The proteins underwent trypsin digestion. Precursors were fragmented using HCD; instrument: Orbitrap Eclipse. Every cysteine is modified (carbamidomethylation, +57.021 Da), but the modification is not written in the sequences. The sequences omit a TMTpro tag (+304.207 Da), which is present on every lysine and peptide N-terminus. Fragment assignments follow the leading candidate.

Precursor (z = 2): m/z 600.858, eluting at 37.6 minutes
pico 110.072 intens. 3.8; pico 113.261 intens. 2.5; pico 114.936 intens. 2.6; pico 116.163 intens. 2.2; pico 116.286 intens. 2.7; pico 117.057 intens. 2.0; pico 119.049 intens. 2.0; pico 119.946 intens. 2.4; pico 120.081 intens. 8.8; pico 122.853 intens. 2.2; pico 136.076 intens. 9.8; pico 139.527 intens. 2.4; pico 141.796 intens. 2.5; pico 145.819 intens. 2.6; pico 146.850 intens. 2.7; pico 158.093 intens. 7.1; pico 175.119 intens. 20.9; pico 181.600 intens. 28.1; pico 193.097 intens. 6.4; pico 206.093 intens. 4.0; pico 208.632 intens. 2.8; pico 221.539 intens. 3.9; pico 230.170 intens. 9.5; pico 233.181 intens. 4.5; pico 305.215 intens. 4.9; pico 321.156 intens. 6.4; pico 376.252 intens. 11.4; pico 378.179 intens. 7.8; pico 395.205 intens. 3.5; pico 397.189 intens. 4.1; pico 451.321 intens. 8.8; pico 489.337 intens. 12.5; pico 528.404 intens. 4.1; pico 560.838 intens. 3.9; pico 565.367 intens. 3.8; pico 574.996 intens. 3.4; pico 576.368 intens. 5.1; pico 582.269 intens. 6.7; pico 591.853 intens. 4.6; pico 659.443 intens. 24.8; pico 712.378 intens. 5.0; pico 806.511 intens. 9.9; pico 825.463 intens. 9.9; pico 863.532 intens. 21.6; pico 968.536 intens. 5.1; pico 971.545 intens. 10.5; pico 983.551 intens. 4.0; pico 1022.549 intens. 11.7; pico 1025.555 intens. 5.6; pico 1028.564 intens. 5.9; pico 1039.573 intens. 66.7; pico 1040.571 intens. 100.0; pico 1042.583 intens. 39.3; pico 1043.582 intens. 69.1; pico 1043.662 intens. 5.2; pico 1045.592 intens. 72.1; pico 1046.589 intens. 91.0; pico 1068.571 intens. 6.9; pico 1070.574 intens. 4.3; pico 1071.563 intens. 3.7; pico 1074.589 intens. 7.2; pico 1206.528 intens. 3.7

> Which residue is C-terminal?
R (arginine).

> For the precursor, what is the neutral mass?
The m/z less the proton mass (1.00728), all multiplied by 2, is 1199.701 Da.

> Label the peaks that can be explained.
175.119 (y1); 395.205 (y3); 712.378 (y6); 825.463 (y7); 376.252 (b1); 489.337 (b2); 659.443 (b4); 806.511 (b5); 863.532 (b6); 158.093 (y1-17); 321.156 (y2-17); 378.179 (y3-17); 582.269 (y5-17); 591.853 (precursor-18(2+)); 120.081 (F immonium); 136.076 (Y immonium); 305.215 (intact tag)

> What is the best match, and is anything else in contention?
ALLGFGYR
Confidence in the match: near certain, 99%
Next best: none

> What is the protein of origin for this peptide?
Bcl-2 homologous antagonist/killer (Bak1, O08734), residues 128 to 135.

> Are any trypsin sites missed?
Zero missed sites.

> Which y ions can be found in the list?
y1, y3, y6 and y7.